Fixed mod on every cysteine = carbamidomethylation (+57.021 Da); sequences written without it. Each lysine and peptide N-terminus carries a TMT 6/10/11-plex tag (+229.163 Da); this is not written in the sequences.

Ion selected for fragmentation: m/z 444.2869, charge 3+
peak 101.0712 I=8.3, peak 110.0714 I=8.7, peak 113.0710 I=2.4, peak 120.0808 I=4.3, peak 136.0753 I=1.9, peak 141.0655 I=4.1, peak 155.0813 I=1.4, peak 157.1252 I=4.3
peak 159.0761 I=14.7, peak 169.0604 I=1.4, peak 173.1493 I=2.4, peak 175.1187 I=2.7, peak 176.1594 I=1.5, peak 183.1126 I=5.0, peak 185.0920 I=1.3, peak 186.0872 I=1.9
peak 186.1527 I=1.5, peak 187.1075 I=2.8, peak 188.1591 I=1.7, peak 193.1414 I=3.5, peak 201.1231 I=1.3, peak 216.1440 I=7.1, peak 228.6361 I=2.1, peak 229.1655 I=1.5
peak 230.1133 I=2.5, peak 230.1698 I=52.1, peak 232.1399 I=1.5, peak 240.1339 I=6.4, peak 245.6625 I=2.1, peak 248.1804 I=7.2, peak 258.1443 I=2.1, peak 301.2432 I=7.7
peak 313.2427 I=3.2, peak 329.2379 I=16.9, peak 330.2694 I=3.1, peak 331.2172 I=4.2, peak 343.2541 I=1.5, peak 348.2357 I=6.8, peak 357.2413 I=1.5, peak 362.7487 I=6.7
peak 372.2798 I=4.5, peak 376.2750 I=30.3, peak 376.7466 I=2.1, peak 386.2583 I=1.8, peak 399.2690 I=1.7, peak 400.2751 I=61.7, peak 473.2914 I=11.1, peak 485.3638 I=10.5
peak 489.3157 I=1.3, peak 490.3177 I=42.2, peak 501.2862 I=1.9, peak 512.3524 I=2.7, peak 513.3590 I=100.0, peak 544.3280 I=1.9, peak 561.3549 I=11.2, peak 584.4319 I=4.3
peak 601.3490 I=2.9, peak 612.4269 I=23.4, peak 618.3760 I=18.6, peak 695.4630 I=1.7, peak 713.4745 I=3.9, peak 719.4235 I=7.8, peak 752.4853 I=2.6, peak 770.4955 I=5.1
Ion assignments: 376.2750 [y1 +K], 490.3177 [y2 +N], 245.6625 [y2++], 561.3549 [y3 +A], 618.3760 [y4 +G], 719.4235 [y5 +T], 329.2379 [b1 +V], 400.2751 [b2 +A], 513.3590 [b3 +L], 612.4269 [b4 +V], 713.4745 [b5 +T], 770.4955 [b6 +G], 473.2914 [y2-NH3], 544.3280 [y3-NH3], 601.3490 [y4-NH3], 695.4630 [b5-H2O], 752.4853 [b6-H2O], 301.2432 [a1], 372.2798 [a2], 485.3638 [a3], 584.4319 [a4], 141.0655 [int TG-H2O], 159.0761 [int TG], 183.1126 [int VT-H2O], 186.0872 [int AN], 201.1231 [int VT], 230.1133 [int TGA], 240.1339 [int VTG-H2O], 258.1443 [int VTG], 230.1698 [tag ion]
Rank 1: VALVTGANK (very strong)
Calculated monoisotopic mass: 1329.8386 Da; Explained intensity: 81%; Bonds covered: 8 of 8; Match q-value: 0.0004

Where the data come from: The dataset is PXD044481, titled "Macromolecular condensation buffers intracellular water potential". Sample: Mus musculus. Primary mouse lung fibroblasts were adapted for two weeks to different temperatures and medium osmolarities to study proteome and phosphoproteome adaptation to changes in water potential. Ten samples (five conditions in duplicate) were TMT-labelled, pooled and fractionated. The sample: material: primary lung fibroblasts; tmt channels: control, hypoosmotic, hyperosmotic, low temperature, high temperature (duplicates) mixed in one run. The peptides result from digestion with trypsin. Data were collected with HCD fragmentation on Q Exactive.